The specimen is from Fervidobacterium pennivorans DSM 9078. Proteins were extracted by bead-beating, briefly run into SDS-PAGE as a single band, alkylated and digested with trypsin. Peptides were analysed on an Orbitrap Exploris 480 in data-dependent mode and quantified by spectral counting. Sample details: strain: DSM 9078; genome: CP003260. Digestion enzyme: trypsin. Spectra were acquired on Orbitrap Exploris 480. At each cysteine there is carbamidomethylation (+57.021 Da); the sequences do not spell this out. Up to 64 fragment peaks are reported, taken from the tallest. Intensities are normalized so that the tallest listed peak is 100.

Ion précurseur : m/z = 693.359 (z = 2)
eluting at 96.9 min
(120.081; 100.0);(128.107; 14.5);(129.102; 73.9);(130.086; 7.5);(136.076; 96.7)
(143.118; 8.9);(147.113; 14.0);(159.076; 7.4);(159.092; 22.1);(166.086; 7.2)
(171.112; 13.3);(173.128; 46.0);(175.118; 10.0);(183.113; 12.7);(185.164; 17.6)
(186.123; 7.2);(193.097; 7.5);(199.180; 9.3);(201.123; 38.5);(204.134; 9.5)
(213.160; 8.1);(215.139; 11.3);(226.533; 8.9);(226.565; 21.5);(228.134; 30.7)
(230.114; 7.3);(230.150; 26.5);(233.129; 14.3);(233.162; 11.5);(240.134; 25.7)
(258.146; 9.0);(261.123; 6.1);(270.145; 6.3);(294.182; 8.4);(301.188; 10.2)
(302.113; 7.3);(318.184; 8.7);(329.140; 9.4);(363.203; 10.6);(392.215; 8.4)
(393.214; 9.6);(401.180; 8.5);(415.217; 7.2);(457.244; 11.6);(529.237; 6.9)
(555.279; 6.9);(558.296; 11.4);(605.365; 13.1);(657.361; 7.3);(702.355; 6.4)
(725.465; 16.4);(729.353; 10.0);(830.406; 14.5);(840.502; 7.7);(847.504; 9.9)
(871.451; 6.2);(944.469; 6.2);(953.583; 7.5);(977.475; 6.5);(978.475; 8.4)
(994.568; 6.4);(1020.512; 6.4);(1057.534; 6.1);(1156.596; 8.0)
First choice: VTGAWDVVTKYF - 0.99
Mods: none
Chemical formula: C67H96N14O18
Observed mass: 1384.703 Da
Fragment ions:
ion	m/z
y1+	166.086
y3+	457.244
y4+	558.296
y5+	657.361
y7+	871.451
y8+	1057.534
b2+	201.123
b3+	258.146
b7+	729.353
b2-H2O+	183.113
b3-H2O+	240.134
a2+	173.128
a3+	230.150
int(TG)	159.076
int(TGA)	230.114
int(WD)	302.113
int(TKY)	393.214
int(WDV)	401.180
int(DVVT)	415.217
imm. F	120.081
imm. Y	136.076
imm. W	159.092